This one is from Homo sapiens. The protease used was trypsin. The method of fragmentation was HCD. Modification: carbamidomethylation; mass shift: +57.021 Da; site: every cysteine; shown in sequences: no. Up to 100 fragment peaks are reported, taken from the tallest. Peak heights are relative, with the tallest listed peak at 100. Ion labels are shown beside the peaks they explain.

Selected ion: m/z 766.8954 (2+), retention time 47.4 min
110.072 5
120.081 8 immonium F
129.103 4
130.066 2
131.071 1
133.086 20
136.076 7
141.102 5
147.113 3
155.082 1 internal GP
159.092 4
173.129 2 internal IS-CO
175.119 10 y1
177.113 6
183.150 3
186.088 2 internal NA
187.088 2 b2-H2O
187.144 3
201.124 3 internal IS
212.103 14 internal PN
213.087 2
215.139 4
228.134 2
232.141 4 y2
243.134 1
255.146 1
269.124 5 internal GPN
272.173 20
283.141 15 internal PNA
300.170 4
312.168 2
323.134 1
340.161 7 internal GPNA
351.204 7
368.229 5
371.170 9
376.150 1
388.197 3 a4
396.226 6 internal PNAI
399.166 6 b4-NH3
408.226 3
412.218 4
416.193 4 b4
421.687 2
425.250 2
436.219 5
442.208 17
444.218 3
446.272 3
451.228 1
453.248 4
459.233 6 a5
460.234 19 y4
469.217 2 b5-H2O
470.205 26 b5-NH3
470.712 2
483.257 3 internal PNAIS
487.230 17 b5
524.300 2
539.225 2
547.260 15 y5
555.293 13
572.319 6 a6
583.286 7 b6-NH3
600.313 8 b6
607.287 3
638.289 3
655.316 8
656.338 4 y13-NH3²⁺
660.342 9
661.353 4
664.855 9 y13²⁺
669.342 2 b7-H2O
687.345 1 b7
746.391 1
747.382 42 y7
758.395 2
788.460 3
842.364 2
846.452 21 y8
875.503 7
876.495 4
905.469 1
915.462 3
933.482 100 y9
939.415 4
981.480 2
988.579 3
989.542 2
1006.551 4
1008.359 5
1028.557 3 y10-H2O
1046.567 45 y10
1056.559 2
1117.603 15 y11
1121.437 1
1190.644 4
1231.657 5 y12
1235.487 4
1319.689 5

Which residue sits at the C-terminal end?
Arginine, written R.

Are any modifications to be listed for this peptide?
Nope.

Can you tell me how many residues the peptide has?
15 residues long.

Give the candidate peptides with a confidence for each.
FGPNAISVSLSPMGR (0.99)